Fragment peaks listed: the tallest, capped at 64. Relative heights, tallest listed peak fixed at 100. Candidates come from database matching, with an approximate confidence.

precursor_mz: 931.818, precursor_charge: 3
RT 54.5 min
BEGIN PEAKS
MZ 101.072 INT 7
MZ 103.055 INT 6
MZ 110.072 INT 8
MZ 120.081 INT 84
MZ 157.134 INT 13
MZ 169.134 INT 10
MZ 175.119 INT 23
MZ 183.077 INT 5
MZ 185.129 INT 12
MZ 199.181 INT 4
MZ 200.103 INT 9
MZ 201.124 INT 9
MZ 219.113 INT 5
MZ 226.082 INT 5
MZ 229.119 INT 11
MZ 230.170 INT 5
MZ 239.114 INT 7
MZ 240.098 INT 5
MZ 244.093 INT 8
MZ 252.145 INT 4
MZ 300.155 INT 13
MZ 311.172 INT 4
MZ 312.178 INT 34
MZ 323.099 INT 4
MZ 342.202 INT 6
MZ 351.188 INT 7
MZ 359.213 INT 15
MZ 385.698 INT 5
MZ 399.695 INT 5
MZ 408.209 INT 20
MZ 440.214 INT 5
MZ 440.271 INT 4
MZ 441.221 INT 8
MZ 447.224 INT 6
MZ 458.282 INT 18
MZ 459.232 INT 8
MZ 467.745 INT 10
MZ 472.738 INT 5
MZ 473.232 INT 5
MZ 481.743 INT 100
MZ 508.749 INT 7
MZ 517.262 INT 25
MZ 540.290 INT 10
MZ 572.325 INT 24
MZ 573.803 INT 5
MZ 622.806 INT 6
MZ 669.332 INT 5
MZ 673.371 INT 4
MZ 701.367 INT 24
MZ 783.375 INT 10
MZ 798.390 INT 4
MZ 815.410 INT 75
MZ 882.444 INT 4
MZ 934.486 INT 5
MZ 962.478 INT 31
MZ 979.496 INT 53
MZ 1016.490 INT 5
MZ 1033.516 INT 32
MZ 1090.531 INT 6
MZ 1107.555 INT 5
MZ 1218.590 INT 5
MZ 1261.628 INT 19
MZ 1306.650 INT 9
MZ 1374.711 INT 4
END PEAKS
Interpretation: [TMT6plex]-EVNENFAIDLIAQQPVNEVEHR
Estimated probability: 99%
Calculated monoisotopic mass: 2792.4296 Da; Intensity explained: 83%; Protein match: NADH dehydrogenase [ubiquinone] iron-sulfur protein 6, mitochondrial (Ndufs6, P52503)
Peak labels:
BEGIN PEAKS
MZ 101.072 INT 7 = Imm-Q
MZ 103.055 INT 6 = ?
MZ 110.072 INT 8 = Imm-H
MZ 120.081 INT 84 = Imm-F
MZ 157.134 INT 13 = internal-AI-CO
MZ 169.134 INT 10 = ?
MZ 175.119 INT 23 = y1
MZ 183.077 INT 5 = ?
MZ 185.129 INT 12 = internal-AI
MZ 199.181 INT 4 = ?
MZ 200.103 INT 9 = internal-AQ
MZ 201.124 INT 9 = internal-ID-CO
MZ 219.113 INT 5 = internal-FA
MZ 226.082 INT 5 = internal-NE-H2O
MZ 229.119 INT 11 = internal-ID
MZ 230.170 INT 5 = cleaved tag
MZ 239.114 INT 7 = ?
MZ 240.098 INT 5 = ?
MZ 244.093 INT 8 = internal-NE
MZ 252.145 INT 4 = ?
MZ 300.155 INT 13 = internal-AID
MZ 311.172 INT 4 = internal-PVN
MZ 312.178 INT 34 = y2
MZ 323.099 INT 4 = ?
MZ 342.202 INT 6 = internal-IDL
MZ 351.188 INT 7 = ?
MZ 359.213 INT 15 = b1
MZ 385.698 INT 5 = ?
MZ 399.695 INT 5 = ?
MZ 408.209 INT 20 = ?
MZ 440.214 INT 5 = internal-PVNE
MZ 440.271 INT 4 = b2-H2O
MZ 441.221 INT 8 = y3
MZ 447.224 INT 6 = internal-FAID
MZ 458.282 INT 18 = b2
MZ 459.232 INT 8 = ?
MZ 467.745 INT 10 = ?
MZ 472.738 INT 5 = ?
MZ 473.232 INT 5 = ?
MZ 481.743 INT 100 = y8-NH3++
MZ 508.749 INT 7 = ?
MZ 517.262 INT 25 = ?
MZ 540.290 INT 10 = y4
MZ 572.325 INT 24 = b3
MZ 573.803 INT 5 = ?
MZ 622.806 INT 6 = ?
MZ 669.332 INT 5 = y5
MZ 673.371 INT 4 = a4
MZ 701.367 INT 24 = b4
MZ 783.375 INT 10 = y6
MZ 798.390 INT 4 = b5-NH3
MZ 815.410 INT 75 = b5
MZ 882.444 INT 4 = y7
MZ 934.486 INT 5 = a6
MZ 962.478 INT 31 = b6
MZ 979.496 INT 53 = y8
MZ 1016.490 INT 5 = b7-NH3
MZ 1033.516 INT 32 = b7
MZ 1090.531 INT 6 = y9-NH3
MZ 1107.555 INT 5 = y9
MZ 1218.590 INT 5 = y10-NH3
MZ 1261.628 INT 19 = b9
MZ 1306.650 INT 9 = y11
MZ 1374.711 INT 4 = b10
END PEAKS

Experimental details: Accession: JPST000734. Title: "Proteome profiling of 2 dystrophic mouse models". The sample was obtained from Mus musculus. Digestion enzyme: trypsin. The fragmentation method was HCD, and the measurements were made on Q Exactive.